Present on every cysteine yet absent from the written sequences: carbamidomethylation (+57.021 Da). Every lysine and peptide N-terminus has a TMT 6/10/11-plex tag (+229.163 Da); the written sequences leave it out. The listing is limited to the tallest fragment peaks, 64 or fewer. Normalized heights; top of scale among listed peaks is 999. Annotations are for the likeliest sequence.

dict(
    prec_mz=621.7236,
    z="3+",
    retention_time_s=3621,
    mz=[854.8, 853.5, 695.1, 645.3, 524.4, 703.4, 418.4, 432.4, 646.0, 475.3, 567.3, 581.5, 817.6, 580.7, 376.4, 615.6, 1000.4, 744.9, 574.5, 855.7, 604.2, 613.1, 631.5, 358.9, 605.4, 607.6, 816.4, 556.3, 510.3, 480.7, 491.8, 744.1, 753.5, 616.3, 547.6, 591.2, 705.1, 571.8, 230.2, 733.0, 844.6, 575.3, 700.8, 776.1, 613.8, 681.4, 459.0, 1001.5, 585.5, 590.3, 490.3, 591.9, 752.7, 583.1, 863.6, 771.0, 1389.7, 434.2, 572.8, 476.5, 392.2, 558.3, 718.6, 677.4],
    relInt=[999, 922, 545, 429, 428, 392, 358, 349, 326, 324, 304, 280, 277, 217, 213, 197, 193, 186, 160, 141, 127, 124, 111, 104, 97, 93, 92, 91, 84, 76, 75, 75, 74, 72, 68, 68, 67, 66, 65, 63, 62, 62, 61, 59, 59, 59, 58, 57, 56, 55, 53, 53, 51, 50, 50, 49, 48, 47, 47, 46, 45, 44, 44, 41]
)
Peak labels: 376.4 [y1 +K], 475.3 [y2 +V], 703.4 [y4 +EV], 816.4 [y5 +I], 1000.4 [y7 +PS], 358.9 [b2++ +EK], 863.6 [b3 +F], 432.4 [b3++], 524.4 [b5++ +PS], 580.7 [b6++ +I], 645.3 [b7++ +E], 695.1 [b8++ +V], 744.9 [b9++ +V], 556.3 [y3-H2O], 491.8 [y7-H2O++], 571.8 [b6-H2O++], 574.5 [y3 or y8++], 615.6 [p-H2O+++], 476.5 [y2 isotope], 1001.5 [y7 isotope]
Likeliest peptide: EKFPSIEVVK (99%)
Precursor mass error: +0.2 ppm | Matched intensity: 41% | Cleavages seen: 7 of 9 | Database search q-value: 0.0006 | Protein match: TRAF-interacting protein with FHA domain-containing protein A (Tifa, Q793I8) | Location: 39-48 | Neutral mass: 1862.149 Da | Order not shown by the fragments: E1-K2, P4-S5

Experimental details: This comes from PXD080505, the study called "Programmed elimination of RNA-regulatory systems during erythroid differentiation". Species in the dataset: Homo sapiens and Mus musculus. Sample details: material: sorted blood reticulocytes; method: TMT multiplexed, SPS-MS3 with FAIMS; fraction: BPRP fraction 12. Digestion of the proteins employed trypsin. Precursors were fragmented using CID. MS2 resolution: low (0.5 m/z tolerance).